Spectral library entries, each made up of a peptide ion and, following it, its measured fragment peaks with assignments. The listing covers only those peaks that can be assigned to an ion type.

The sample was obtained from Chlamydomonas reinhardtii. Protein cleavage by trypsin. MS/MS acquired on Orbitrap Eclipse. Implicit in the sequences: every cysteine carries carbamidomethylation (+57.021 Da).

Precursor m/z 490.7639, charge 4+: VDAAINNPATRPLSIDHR
pk 159.076 6 [internal-DA-CO]; pk 169.097 17 [internal-PA]; pk 175.119 9 [y1]; pk 187.071 16 [internal-DA]; pk 187.108 13 [a2]; pk 215.103 38 [b2]; pk 228.135 6 [internal-IN]; pk 229.093 8 [internal-NN]; pk 258.108 12 [internal-DAA]; pk 286.140 17 [b3]
pk 295.152 5 [y2-NH3]; pk 299.171 6 [internal-AIN]; pk 312.178 99 [y2]; pk 357.177 13 [b4]; pk 371.193 9 [internal-DAAI]; pk 421.570 19 [y11(3+)]; pk 547.807 16 [y9(2+)]; pk 583.326 14 [y10(2+)]; pk 583.827 16 [y10(2+) 13C]; pk 584.303 7 [b6]
pk 631.852 100 [y11(2+)]; pk 688.873 27 [y12(2+)]; pk 698.345 5 [b7]; pk 737.382 10 [y13-NH3(2+)]; pk 745.895 50 [y13(2+)]; pk 802.437 7 [y14(2+)]
Confidence: 99%